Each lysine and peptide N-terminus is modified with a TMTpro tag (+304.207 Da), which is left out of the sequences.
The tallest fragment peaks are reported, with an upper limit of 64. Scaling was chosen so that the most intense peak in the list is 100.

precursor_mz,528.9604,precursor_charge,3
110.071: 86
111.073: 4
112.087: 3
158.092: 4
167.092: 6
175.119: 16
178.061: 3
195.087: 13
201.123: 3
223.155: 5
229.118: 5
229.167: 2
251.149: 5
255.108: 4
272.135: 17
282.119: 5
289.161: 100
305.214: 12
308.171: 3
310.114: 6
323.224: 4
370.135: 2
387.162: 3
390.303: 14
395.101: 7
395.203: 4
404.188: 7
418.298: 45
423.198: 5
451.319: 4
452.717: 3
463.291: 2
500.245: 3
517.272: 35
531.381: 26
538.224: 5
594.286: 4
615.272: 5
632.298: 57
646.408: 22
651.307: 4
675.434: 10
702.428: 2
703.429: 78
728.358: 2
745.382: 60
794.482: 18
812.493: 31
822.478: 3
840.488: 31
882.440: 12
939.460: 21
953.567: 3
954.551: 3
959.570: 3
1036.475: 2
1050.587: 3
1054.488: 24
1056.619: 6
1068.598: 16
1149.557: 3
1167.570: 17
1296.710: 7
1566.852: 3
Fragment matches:
ion	m/z
y1 +R	175.119
y2 +N	289.161
y3 +D	404.188
y4 +L	517.272
y5 +D	632.298
y6 +L	745.382
y7 +H	882.440
y8 +G	939.460
y9 +N[+0.9840]	1054.488
y10 +I	1167.570
b1 +I	418.298
b2 +I	531.381
b3 +N[+0.9840]	646.408
b4 +G	703.429
b5 +H	840.488
b6 +L	953.567
b7 +D	1068.598
b9 +LD	1296.710
y1-NH3	158.092
y2-NH3	272.135
y3-NH3	387.162
y4-NH3	500.245
y5-NH3	615.272
y6-NH3	728.358
y9-H2O	1036.475
y10-H2O	1149.557
b5-H2O	822.478
b7-H2O	1050.587
a1	390.303
a4	675.434
a5	812.493
int(GH-CO)	167.092
int(GH)	195.087
int(IN[+0.9840]-CO)	201.123
int(HL-CO)	223.155
int(IN[+0.9840])	229.118
int(HL)	251.149
int(GHL)	308.171
int(N[+0.9840]GH)	310.114
int(IN[+0.9840]GH)	423.198
Imm-H	110.071
Imm-R-NH3	112.087
whole tag	305.214
Imm-H isotope	111.073
Matches:
#1 IIN[+0.9840]GHLDLDNR (firm, 99%)
Monoisotopic mass: 1583.8592 Da | Error: +0.1 ppm | Explained intensity: 90% | Backbone bonds with an ion: 10 of 10 | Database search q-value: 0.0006 | Protein: E3 UFM1-protein ligase 1 (Ufl1, Q8CCJ3) | Residues: 164-174 | Organism: Mus musculus | Observed mass: 1583.859 Da

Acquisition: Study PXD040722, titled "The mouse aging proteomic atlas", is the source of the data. The biological source of the sample is Mus musculus. Experimental condition: strain: C57BL/6J; genotype: wild type; mixed in run: ages 6, 15, 24 and 30 months. Proteins were proteolysed with trypsin. The instrument in this experiment was Orbitrap Fusion Lumos.